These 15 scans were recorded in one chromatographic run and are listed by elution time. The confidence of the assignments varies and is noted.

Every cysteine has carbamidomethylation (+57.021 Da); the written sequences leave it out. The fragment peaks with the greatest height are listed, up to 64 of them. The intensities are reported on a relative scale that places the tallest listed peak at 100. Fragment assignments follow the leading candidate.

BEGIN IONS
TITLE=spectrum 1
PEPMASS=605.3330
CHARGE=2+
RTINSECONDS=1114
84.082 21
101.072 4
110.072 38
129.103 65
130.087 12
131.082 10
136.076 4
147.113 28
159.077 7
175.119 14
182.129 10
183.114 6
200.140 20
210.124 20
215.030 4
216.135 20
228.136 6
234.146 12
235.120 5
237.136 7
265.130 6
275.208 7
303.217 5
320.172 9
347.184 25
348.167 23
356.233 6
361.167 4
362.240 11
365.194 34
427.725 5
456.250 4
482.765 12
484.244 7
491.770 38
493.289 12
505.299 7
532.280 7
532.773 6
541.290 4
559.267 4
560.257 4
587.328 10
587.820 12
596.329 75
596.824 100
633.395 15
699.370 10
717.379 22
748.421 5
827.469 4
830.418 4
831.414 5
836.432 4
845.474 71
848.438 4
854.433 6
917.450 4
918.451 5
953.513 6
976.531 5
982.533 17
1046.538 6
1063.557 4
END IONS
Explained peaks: none
Interpretation: unassigned
Observed mass: 1208.651 Da

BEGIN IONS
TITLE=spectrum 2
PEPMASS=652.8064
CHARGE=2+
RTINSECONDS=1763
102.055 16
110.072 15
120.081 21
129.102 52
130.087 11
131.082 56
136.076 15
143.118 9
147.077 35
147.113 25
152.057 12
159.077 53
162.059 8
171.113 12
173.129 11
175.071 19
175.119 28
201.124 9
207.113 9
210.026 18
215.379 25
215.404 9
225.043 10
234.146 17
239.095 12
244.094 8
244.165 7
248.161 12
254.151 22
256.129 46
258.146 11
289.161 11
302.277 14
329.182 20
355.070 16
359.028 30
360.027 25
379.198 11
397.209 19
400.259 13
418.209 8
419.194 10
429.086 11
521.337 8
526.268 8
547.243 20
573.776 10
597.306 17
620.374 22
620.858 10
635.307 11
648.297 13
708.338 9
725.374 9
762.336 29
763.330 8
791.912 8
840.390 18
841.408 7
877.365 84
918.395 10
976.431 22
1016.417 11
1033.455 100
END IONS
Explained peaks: 175.119 (y1) | 289.161 (y2) | 418.209 (y3) | 547.243 (y4) | 648.297 (y5) | 762.336 (y6) | 877.365 (y7) | 976.431 (y8) | 1033.455 (y9) | 573.776 (y10^2+) | 159.077 (b2) | 329.182 (b4) | 1016.417 (y9-NH3) | 254.151 (b3-H2O) | 131.082 (a2) | 244.165 (a3) | 143.118 (internal IG-CO) | 171.113 (internal IG) | 173.129 (internal SI-CO) | 201.124 (internal SI) | 244.094 (internal EN) | 258.146 (internal SIG) | 102.055 (E immonium)
Interpretation: ASIGVDNTEENR
Estimated confidence: confident, 99%
Matched intensity: 46%; Cleavages seen: 10 of 11; Observed mass: 1303.598 Da; Peptide ends: one end was not made by the enzyme

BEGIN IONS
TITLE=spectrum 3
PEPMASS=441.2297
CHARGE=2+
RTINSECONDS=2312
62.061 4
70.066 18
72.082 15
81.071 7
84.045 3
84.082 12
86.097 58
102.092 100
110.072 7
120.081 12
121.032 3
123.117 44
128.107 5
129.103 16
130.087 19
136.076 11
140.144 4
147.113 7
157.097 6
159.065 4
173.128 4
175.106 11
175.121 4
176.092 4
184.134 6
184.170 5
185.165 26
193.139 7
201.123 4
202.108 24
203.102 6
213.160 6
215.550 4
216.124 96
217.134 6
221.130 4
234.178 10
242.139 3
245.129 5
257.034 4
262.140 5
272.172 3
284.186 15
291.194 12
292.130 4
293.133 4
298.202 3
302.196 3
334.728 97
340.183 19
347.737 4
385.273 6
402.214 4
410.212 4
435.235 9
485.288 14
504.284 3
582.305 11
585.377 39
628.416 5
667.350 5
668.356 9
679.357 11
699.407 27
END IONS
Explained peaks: 175.121 (y1) | 272.172 (y2) | 435.235 (y3) | 582.305 (y4) | 679.357 (y5) | 340.183 (y5^2+) | 203.102 (b2) | 175.106 (a2) | 70.066 (P immonium) | 120.081 (F immonium) | 136.076 (Y immonium)
Interpretation: TTPFYPR
Estimated confidence: likely, 65%
Close rivals: none of these, unlikely, 35%
Observed mass: 880.445 Da

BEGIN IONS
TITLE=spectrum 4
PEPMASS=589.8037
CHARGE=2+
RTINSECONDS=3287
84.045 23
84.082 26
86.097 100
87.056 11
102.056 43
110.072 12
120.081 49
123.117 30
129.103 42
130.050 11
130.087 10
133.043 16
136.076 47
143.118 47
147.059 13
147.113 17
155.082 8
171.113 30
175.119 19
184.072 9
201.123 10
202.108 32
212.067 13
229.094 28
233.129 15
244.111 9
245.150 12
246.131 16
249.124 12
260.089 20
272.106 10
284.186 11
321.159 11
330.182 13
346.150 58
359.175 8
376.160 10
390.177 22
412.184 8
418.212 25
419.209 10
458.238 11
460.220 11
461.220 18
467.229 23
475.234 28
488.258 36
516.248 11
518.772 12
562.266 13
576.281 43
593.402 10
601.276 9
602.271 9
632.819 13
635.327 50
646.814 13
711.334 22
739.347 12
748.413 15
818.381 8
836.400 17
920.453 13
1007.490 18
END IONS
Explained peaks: 175.119 (y1) | 488.258 (y6) | 635.327 (y7) | 748.413 (y8) | 920.453 (y10) | 1007.490 (y11) | 171.113 (b2) | 412.184 (b5-H2O) | 143.118 (a2) | 260.089 (internal SGD) | 86.097 (L/I immonium) | 120.081 (F immonium)
Interpretation: GLSGDIFGGGAAR via the M+1 peak
Estimated confidence: confident, 99%
Matched intensity: 30%; Cleavages seen: 6 of 12; Observed mass: 1177.593 Da (M+1 peak)

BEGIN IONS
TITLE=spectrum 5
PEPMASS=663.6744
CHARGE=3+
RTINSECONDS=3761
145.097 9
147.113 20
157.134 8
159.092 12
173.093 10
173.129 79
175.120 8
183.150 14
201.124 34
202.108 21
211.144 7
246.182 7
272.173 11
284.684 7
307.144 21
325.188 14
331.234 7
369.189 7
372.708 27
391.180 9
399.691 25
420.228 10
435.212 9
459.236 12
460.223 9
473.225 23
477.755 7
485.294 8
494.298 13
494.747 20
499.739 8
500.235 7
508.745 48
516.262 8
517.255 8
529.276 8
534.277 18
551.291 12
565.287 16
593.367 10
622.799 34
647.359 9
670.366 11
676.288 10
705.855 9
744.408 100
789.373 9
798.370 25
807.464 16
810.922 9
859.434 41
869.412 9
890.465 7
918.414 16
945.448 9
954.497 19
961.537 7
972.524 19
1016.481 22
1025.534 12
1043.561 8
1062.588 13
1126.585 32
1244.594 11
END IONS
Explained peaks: 147.113 (y1) | 307.144 (y2) | 420.228 (y3) | 534.277 (y4) | 647.359 (y5) | 744.408 (y6) | 372.708 (y6^2+) | 859.434 (y7) | 972.524 (y8) | 1043.561 (y9) | 529.276 (b4) | 798.370 (b7) | 399.691 (b7^2+) | 945.448 (b8) | 473.225 (b8^2+) | 1016.481 (b9) | 508.745 (b9^2+) | 565.287 (b10^2+) | 1244.594 (b11) | 622.799 (b11^2+) | 202.108 (y3-NH3^2+) | 516.262 (y4-H2O) | 477.755 (y8-H2O^2+) | 391.180 (b7-NH3^2+) | 499.739 (b9-H2O^2+) | 500.235 (b9-NH3^2+) | 183.150 (internal PL-CO) | 211.144 (internal PL) | 325.188 (internal PLN)
Interpretation: KDREPGDFALDPLNLCK via the M+1 peak
Estimated confidence: probable, 90%
Matched intensity: 55%; Cleavages seen: 11 of 16; Observed mass: 1988.001 Da (M+1 peak)

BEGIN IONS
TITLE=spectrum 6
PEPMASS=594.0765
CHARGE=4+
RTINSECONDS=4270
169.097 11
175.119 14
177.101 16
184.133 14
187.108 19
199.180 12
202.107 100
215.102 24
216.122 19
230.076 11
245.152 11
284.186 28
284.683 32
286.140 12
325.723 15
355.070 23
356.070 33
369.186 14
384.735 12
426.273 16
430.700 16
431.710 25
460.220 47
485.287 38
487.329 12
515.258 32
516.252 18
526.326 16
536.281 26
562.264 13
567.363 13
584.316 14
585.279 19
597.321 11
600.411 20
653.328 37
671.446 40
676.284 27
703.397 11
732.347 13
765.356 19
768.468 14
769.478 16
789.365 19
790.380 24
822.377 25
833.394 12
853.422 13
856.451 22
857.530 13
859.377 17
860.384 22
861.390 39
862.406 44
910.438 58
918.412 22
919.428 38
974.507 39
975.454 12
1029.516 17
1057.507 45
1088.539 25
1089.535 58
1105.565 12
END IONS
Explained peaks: 487.329 (y4) | 600.411 (y5) | 671.446 (y6) | 584.316 (b5) | 975.454 (b8) | 1088.539 (b9) | 1089.535 (b9 isotope)
Interpretation: RLGEQFDELKEEGAVAIQVIK via the M+1 peak
Estimated confidence: likely, 80%
Close rivals: none of these, unlikely, 20%
Observed mass: 2372.277 Da (M+1 peak)

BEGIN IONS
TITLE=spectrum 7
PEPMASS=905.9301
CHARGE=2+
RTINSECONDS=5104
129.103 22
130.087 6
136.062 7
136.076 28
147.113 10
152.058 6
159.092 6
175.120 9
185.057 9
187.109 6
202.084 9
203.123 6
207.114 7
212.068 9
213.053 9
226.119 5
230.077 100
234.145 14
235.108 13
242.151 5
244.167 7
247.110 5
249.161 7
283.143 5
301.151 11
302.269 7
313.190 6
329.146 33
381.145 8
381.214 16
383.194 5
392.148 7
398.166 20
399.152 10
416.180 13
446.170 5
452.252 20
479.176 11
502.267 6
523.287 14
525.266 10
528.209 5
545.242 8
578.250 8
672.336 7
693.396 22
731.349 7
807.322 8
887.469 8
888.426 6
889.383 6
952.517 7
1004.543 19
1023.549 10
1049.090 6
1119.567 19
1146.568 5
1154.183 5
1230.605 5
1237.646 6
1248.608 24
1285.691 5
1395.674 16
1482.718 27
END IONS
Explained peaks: 147.113 (y1) | 234.145 (y2) | 381.214 (y3) | 452.252 (y4) | 523.287 (y5) | 693.396 (y7) | 1004.543 (y10) | 1119.567 (y11) | 1248.608 (y12) | 1395.674 (y13) | 1482.718 (y14) | 230.077 (b2) | 329.146 (b3) | 416.180 (b4) | 807.322 (b7) | 129.103 (y1-H2O) | 130.087 (y1-NH3) | 887.469 (y9-H2O) | 1230.605 (y12-H2O) | 212.068 (b2-H2O) | 213.053 (b2-NH3) | 398.166 (b4-H2O) | 399.152 (b4-NH3) | 545.242 (b5-H2O) | 202.084 (a2) | 301.151 (a3) | 187.109 (internal VS) | 207.114 (internal SF-CO) | 235.108 (internal SF) | 242.151 (internal GLA) | 313.190 (internal GLAA) | 383.194 (internal PN(deam)GL) | 392.148 (internal FED) | 479.176 (internal SFED) | 525.266 (internal PN(deam)GLAA)
Interpretation: DNVSFEDVPN(deam)GLAAFSK
Estimated confidence: confident, 98%
Matched intensity: 72%; Cleavages seen: 12 of 16; Observed mass: 1809.846 Da

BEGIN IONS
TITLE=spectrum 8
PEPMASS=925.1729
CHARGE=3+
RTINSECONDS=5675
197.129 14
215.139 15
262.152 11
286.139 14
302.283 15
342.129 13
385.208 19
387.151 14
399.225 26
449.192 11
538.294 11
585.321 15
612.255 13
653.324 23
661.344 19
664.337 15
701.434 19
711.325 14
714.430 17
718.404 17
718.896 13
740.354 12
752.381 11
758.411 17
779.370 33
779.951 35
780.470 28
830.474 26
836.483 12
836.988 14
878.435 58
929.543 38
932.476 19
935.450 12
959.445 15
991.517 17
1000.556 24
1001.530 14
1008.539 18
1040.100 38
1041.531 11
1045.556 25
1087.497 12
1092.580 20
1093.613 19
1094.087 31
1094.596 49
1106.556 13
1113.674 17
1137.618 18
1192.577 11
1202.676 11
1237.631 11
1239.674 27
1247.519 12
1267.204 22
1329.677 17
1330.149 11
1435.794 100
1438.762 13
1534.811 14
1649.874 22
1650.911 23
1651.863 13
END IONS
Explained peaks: 701.434 (y6) | 830.474 (y7) | 929.543 (y8) | 1239.674 (y10) | 1435.794 (y12) | 718.404 (y12^2+) | 1649.874 (y14) | 1045.556 (y19^2+) | 1094.087 (y20^2+) | 1137.618 (y21^2+) | 399.225 (b4) | 585.321 (b6) | 1237.631 (b13) | 538.294 (y9-NH3^2+) | 1001.530 (y18-NH3^2+) | 991.517 (b11-H2O) | 286.139 (internal GLD) | 385.208 (internal GLDV) | 1094.596 (y20^2+ isotope)
Interpretation: LGLDVSPAAANIDVPVFYVEGLEVKR via the M+2 peak
Estimated confidence: probable, 90%
Matched intensity: 38%; Cleavages seen: 11 of 25; Observed mass: 2772.497 Da (M+2 peak)

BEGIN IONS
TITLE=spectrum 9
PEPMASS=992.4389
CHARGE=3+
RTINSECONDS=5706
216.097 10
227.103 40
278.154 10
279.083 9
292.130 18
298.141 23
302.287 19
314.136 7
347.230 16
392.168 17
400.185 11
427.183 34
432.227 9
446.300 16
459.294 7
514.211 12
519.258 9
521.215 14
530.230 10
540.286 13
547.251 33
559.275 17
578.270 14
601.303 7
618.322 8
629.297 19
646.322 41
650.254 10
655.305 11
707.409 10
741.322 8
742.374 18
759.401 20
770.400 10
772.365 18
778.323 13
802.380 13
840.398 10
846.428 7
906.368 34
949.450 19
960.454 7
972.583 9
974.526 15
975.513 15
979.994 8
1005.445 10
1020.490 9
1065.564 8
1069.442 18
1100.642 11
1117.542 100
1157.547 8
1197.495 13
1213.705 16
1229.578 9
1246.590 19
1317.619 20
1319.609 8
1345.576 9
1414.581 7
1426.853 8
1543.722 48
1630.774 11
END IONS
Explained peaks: 278.154 (y2) | 540.286 (y4) | 655.305 (y5) | 802.380 (y6) | 949.450 (y7) | 1020.490 (y8) | 1117.542 (y9) | 559.275 (y9^2+) | 1246.590 (y10) | 1317.619 (y11) | 1543.722 (y13) | 772.365 (y13^2+) | 1630.774 (y14) | 279.083 (b2) | 392.168 (b3) | 521.215 (b4) | 650.254 (b5) | 778.323 (b6) | 906.368 (b7) | 1069.442 (b8) | 1197.495 (b9) | 1229.578 (y10-NH3) | 1005.445 (b8-CH4SO) | 1414.581 (b11-NH3) | 227.103 (internal PE) | 292.130 (internal QY) | 298.141 (internal PEA) | 314.136 (internal SPE) | 427.183 (internal PEAE) | 741.322 (internal PAFFDY)
Interpretation: M(ox)MLEEQQYQFSPEAEPAFFDYVMK via the M+1 peak
Estimated confidence: likely, 75%
Close rivals: MM(ox)LEEQQYQFSPEAEPAFFDYVMK via the M+1 peak, unlikely, 25%
The site of the modification is ambiguous.
Observed mass: 2974.295 Da (M+1 peak)

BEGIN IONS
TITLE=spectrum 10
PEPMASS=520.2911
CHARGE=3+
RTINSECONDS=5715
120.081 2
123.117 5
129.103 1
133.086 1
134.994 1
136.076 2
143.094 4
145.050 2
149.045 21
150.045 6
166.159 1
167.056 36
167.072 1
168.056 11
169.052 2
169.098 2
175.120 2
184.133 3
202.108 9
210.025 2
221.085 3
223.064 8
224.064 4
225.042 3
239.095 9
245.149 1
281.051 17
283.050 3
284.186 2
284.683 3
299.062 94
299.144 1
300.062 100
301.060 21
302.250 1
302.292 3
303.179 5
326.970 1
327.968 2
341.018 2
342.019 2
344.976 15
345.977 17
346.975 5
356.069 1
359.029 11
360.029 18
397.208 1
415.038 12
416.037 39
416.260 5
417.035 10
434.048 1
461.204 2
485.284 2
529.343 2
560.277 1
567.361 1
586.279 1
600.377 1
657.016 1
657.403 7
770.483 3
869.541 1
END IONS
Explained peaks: 175.120 (y1) | 303.179 (y3) | 416.260 (y4) | 529.343 (y5) | 600.377 (y6) | 657.403 (y7) | 770.483 (y8) | 869.541 (y9) | 136.076 (Y immonium)
Interpretation: ASAPAYEVLGALLGAR
Estimated confidence: probable, 85%
Close rivals: none of these, unlikely, 15%
Matched intensity: 5%; Cleavages seen: 8 of 15; Observed mass: 1557.851 Da; Peptide ends: one end was not made by the enzyme

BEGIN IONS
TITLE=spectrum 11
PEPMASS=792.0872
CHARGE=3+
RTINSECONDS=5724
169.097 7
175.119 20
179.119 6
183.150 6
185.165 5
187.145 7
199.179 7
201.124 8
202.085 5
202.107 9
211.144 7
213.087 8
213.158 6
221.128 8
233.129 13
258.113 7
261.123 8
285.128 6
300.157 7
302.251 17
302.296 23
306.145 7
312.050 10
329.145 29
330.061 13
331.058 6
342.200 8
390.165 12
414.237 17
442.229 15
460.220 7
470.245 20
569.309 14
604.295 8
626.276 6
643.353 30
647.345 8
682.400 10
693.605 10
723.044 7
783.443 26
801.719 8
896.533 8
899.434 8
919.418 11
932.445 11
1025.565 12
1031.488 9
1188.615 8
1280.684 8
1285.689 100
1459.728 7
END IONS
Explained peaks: 175.119 (y1) | 470.245 (y4) | 569.309 (y5) | 682.400 (y6) | 783.443 (y7) | 896.533 (y8) | 1025.565 (y9) | 1188.615 (y10) | 1285.689 (y11) | 643.353 (y11^2+) | 329.145 (b4) | 442.229 (b5) | 1459.728 (b14-H2O) | 414.237 (a5) | 185.165 (internal IV-CO) | 213.158 (internal IV) | 233.129 (internal PY-CO) | 261.123 (internal PY) | 300.157 (internal ADI) | 306.145 (internal TFG) | 342.200 (internal DIL) | 390.165 (internal PYE) | 604.295 (internal PYELT)
Interpretation: AAADILETFGVPYELTIVSAHR via the M+1 peak
Estimated confidence: confident, 99%
Matched intensity: 60%; Cleavages seen: 11 of 21; Observed mass: 2373.240 Da (M+1 peak)

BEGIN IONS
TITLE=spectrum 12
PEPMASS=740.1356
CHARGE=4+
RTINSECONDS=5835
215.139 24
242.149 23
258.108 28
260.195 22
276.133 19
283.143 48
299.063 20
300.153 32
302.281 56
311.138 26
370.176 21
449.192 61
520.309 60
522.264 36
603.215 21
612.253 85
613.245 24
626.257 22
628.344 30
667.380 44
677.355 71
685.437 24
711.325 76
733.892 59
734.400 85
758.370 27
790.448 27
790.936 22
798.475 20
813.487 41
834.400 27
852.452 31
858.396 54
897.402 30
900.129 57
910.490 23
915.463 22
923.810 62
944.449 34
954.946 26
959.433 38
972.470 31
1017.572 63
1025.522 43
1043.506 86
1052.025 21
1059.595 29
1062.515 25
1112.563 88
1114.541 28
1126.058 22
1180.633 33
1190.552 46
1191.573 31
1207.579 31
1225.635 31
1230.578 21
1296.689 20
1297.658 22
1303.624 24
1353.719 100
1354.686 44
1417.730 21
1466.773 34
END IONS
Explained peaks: 260.195 (y2) | 520.309 (y4) | 667.380 (y5) | 910.490 (y7) | 1025.522 (y8) | 1112.563 (y9) | 1225.635 (y10) | 1296.689 (y11) | 1353.719 (y12) | 677.355 (y12^2+) | 1466.773 (y13) | 733.892 (y13^2+) | 790.448 (y14^2+) | 900.129 (y25^3+) | 923.810 (y26^3+) | 258.108 (b3) | 758.370 (b8) | 944.449 (b10) | 1043.506 (b11) | 522.264 (b11^2+) | 1114.541 (b12) | 242.149 (internal LGA) | 734.400 (y13^2+ isotope)
Interpretation: GEAGSISRADVADFILGAISDKDFPYLK via the M+2 peak
Estimated confidence: confident, 99%
Matched intensity: 44%; Cleavages seen: 17 of 27; Observed mass: 2956.513 Da (M+2 peak)

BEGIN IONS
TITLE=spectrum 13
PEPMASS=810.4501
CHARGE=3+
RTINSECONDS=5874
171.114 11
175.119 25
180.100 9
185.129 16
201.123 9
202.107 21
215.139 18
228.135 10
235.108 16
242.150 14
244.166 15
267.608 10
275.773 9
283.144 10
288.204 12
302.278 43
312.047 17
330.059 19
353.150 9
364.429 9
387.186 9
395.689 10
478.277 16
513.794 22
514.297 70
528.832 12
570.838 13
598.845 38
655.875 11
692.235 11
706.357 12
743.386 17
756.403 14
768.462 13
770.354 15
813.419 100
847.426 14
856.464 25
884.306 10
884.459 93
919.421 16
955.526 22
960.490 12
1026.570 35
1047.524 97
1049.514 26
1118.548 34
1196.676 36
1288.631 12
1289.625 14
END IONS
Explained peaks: 175.119 (y1) | 288.204 (y2) | 514.297 (y4) | 756.403 (y6) | 813.419 (y7) | 884.459 (y8) | 1047.524 (y9) | 1118.548 (y10) | 201.123 (b2) | 743.386 (b7) | 856.464 (b8) | 478.277 (b9^2+) | 1026.570 (b10) | 513.794 (b10^2+) | 1196.676 (b12) | 598.845 (b12^2+) | 171.114 (internal VA) | 185.129 (internal AL) | 235.108 (internal AY) | 242.150 (internal ALG)
Interpretation: VTDLKDALVALGLAYAGNQPELR via the M+2 peak
Estimated confidence: confident, 99%
Matched intensity: 62%; Cleavages seen: 14 of 22; Observed mass: 2428.328 Da (M+2 peak)

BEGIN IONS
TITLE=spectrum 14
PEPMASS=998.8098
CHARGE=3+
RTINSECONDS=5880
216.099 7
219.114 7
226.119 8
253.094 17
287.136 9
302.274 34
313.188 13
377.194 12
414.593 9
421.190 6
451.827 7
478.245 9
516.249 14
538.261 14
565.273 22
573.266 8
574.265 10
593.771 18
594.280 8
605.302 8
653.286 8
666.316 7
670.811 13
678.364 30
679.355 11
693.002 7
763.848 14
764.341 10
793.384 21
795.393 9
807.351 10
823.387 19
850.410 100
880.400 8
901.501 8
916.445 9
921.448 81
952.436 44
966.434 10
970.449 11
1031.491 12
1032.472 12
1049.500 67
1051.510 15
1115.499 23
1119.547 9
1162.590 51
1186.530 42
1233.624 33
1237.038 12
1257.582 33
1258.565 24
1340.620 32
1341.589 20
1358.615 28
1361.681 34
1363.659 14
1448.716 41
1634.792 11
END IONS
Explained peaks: 377.194 (y3) | 478.245 (y4) | 565.273 (y5) | 678.364 (y6) | 793.384 (y7) | 850.410 (y8) | 921.448 (y9) | 1049.500 (y10) | 1162.590 (y11) | 1233.624 (y12) | 1361.681 (y14) | 1448.716 (y15) | 1634.792 (y16) | 253.094 (b2) | 538.261 (b5) | 653.286 (b6) | 823.387 (b8) | 952.436 (b9) | 1115.499 (b10) | 1186.530 (b11) | 593.771 (b11^2+) | 1257.582 (b12) | 1358.615 (b13) | 880.400 (b17^2+) | 1031.491 (y10-H2O) | 1032.472 (y10-NH3) | 516.249 (y10-H2O^2+) | 421.190 (b4-H2O) | 1340.620 (b13-H2O) | 670.811 (b13-H2O^2+) | 763.848 (b14-H2O^2+) | 807.351 (b15-H2O^2+) | 795.393 (a8) | 216.099 (internal SGA) | 287.136 (internal SGAA) | 313.188 (internal ALQ)
Interpretation: DHSVVDGLEYAATWSGAALQAGDLSTAMR via the M+2 peak
Estimated confidence: confident, 99%
Matched intensity: 78%; Cleavages seen: 21 of 28; Observed mass: 2993.408 Da (M+2 peak)

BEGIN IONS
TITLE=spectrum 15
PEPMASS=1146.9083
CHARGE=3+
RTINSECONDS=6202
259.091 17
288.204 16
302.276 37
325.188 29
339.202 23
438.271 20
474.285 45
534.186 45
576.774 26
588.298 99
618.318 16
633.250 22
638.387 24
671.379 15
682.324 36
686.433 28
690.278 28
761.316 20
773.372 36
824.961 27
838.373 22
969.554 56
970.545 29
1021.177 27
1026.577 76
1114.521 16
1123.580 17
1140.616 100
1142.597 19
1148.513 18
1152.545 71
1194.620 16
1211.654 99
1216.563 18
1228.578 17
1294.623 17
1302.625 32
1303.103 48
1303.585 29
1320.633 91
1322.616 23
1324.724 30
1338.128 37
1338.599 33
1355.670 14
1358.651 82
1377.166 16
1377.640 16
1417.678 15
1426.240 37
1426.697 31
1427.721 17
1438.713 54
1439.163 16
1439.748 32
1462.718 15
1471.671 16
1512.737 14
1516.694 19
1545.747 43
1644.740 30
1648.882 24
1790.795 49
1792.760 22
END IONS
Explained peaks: 288.204 (y2) | 474.285 (y3) | 686.433 (y5) | 969.554 (y8) | 1026.577 (y9) | 1140.616 (y10) | 1211.654 (y11) | 1324.724 (y12) | 824.961 (y15^2+) | 638.387 (b6) | 1228.578 (b12) | 1471.671 (b15) | 838.373 (b17^2+) | 1790.795 (b18) | 1114.521 (b22^2+) | 1377.166 (b28^2+) | 1123.580 (y10-NH3) | 1194.620 (y11-NH3) | 339.202 (b7-H2O^2+) | 325.188 (internal PLN) | 438.271 (internal PLNL)
Interpretation: ADKPLIGDGDM(ox)VGDAGFDPLNLANGPADLVWLR
Estimated confidence: probable, 90%
Matched intensity: 35%; Cleavages seen: 13 of 32; Observed mass: 3437.703 Da; Peptide ends: one end was not made by the enzyme

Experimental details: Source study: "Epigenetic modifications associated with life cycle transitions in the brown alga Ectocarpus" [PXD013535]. The sample originates from Ectocarpus siliculosus. The study surveys histone post-translational modifications in the brown alga Ectocarpus by mass spectrometry of gel-purified histones. It combines this census with ChIP-seq and RNA-seq of sporophyte and gametophyte generations to relate histone marks to generation-biased gene expression. The deposited runs are identification runs. Sample conditions: strain: Ec32; material: histones from isolated nuclei; extract: acid-extracted histones, SDS-PAGE gel band, protease digest. Proteolysis: trypsin. Fragmentation by HCD; spectra measured on Q Exactive HF-X.